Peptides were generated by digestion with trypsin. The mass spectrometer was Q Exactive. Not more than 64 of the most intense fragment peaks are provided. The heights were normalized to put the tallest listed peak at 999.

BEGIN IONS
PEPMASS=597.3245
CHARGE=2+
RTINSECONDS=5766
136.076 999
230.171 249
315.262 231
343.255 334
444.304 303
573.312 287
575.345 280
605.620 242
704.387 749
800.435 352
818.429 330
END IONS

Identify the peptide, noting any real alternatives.
(tmt)-ITMENPLF 99%

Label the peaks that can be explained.
704.387 [b4], 343.255 [b1], 818.429 [b5], 444.304 [b2], 575.345 [b3], 230.171 [cleaved tag], 315.262 [a1]

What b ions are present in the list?
b1, b2, b3, b4 and b5.

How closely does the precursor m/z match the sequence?
The calculated m/z equals 597.3255; accordingly, the error equals -1.7 ppm.